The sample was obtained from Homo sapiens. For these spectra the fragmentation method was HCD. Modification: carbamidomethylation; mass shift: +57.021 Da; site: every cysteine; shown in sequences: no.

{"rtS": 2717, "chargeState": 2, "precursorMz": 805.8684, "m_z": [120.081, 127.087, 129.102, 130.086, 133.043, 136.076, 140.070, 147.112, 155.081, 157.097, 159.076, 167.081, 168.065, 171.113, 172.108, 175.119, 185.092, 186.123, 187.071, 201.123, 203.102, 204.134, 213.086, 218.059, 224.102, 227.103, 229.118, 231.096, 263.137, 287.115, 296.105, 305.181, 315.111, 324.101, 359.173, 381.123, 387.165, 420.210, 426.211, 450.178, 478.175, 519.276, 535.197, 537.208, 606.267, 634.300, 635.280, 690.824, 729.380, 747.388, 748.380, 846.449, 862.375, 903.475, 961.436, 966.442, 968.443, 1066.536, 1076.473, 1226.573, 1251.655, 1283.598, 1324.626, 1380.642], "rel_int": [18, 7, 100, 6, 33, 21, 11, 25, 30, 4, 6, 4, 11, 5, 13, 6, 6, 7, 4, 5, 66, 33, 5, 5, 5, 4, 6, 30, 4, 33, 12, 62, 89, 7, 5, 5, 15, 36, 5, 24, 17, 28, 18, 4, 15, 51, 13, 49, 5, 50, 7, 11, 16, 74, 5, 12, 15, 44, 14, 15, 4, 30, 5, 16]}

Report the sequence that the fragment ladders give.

The precursor ion (m/z 805.8684, charge 2+) has a neutral mass of 1609.722 Da.

Take water plus a proton (19.018) as the start and read the y series from the C-terminus:
y1 147.112: +128.094 = K
y2 204.134: +57.022 = G
y3 305.181: +101.047 = T
y4 420.210: +115.029 = D
y5 519.276: +99.066 = V
y6 634.300: +115.024 = D
y7 747.388: +113.088 = L/I
y8 846.449: +99.061 = V
y9 903.475: +57.026 = G
y10 1066.536: +163.061 = Y
y11 1226.573: +160.037 = C(+57.02)
y12 1283.598: +57.025 = G
y13 1380.642: +97.044 = P
Interval from the last y ion to the full peptide (MH+): 230.09 = a gap that fits E + T (order open)

What the steps support is [230.09]PGCYGVLDVDTGK; they leave the rest open. Any L could be I.

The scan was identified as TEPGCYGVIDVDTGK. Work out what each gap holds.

TE weighs 230.090, for the gap of 230.09.
Whole peptide: calculated 1609.729 Da, measured 1609.722.

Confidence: near certain
Explained peaks: 127.09 -> internal PG-CO | 129.10 -> y1-H2O | 130.09 -> y1-NH3 | 133.04 -> immonium C(cam) | 136.08 -> immonium Y | 147.11 -> y1 | 155.08 -> internal PG | 157.10 -> internal GV | 159.08 -> internal TG | 186.12 -> y2-H2O | 201.12 -> internal ID-CO | 203.10 -> a2 | 204.13 -> y2 | 213.09 -> b2-H2O | 218.06 -> internal GC | 227.10 -> internal EP | 229.12 -> internal ID | 231.10 -> b2 | 296.11 -> internal CY-CO | 305.18 -> y3 | 315.11 -> internal PGC | 324.10 -> internal CY | 381.12 -> internal GCY | 420.21 -> y4 | 478.18 -> internal PGCY | 519.28 -> y5 | 535.20 -> internal PGCYG | 634.30 -> y6 | 690.82 -> y13++ | 729.38 -> y7-H2O | 747.39 -> y7 | 846.45 -> y8 | 903.48 -> y9 | 1066.54 -> y10 | 1226.57 -> y11 | 1283.60 -> y12 | 1380.64 -> y13